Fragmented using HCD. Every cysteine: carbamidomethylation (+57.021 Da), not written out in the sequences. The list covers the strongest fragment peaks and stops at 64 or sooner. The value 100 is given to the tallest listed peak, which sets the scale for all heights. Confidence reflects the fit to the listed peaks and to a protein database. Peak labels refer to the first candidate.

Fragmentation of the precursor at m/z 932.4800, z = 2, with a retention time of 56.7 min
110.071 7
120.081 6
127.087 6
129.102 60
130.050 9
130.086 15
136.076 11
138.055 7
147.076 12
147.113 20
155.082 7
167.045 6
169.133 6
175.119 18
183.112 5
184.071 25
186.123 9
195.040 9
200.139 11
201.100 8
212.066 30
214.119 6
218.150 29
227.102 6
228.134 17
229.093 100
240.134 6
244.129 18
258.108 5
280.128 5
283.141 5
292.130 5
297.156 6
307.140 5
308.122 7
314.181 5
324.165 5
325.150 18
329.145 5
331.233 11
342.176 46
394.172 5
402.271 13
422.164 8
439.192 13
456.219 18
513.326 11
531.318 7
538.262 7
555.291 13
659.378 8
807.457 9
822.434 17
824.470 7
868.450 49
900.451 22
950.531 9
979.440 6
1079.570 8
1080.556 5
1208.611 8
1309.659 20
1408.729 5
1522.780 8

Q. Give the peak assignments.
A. 129.102: y_1-H2O+, 130.086: y_1-NH3+, 136.076: imm. Y, 147.113: y_1+, 186.123: NV-CO internal, 200.139: y_2-H2O+, 201.100: a_2+, 212.066: b_2-NH3+, 214.119: NV internal, 218.150: y_2+, 228.134: NL internal, 229.093: b_2+, 258.108: QE internal, 292.130: YQ internal, 314.181: a_3+, 324.165: b_3-H2O+, 325.150: b_3-NH3+, 329.145: QEA internal, 331.233: y_3+, 342.176: b_3+, 402.271: y_4+, 439.192: b_4-NH3+, 456.219: b_4+, 531.318: y_5+, 538.262: b_5-NH3+, 555.291: b_5+, 822.434: y_7+, 950.531: y_8+, 1079.570: y_9+, 1208.611: y_10+, 1309.659: y_11+, 1408.729: y_12+, 1522.780: y_13+

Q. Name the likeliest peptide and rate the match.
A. NNLNVTEEKYQEALAK
Assignment confidence: 0.99

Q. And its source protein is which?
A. Superoxide dismutase [Mn], mitochondrial (SOD2, P04179), residues 60 to 75.

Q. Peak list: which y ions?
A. y1, y2, y3, y4, y5, y7, y8, y9, y10, y11, y12 and y13.